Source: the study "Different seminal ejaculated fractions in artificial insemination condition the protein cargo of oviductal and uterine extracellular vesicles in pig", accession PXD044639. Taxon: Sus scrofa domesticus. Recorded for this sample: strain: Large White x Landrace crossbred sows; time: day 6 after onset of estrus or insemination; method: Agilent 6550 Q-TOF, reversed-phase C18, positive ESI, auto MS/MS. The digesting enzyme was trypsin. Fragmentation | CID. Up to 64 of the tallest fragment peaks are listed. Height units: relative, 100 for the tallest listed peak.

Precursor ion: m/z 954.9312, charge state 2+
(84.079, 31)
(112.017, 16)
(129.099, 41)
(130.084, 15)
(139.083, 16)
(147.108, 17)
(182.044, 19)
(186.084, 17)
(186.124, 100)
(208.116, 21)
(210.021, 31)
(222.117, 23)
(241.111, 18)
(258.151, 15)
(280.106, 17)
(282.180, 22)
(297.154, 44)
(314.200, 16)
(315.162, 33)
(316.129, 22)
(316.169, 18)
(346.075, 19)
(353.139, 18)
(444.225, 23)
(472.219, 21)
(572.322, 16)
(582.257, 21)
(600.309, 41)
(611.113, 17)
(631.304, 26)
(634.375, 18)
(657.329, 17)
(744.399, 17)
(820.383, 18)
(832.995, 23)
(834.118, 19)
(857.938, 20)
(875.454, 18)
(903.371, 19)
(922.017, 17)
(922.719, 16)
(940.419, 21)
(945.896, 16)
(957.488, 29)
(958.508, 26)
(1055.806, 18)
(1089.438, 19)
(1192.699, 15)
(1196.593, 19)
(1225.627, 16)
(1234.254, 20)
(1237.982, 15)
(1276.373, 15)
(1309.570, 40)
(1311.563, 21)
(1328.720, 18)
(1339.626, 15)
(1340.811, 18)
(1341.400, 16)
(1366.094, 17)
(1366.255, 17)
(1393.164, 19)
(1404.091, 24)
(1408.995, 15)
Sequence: GKEWVGYDDDISFSYK
Reliability: 90%
Formula: C88H121N19O29 | Mass error: -5.2 ppm | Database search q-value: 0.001 | Stretches of unproven order: G1-K2, W4-V5, S12-K16
Interpreted peaks: y5 (631.30), y6 +I (744.40), y11 (1309.57), b2 +GK (186.12), b3 +E (315.16), b5 +WV (600.31), b6 +G (657.33), b7 +Y (820.38), y1-NH3 (130.08), b3-H2O (297.15), int EWVG (472.22), imm K-NH3 (84.08)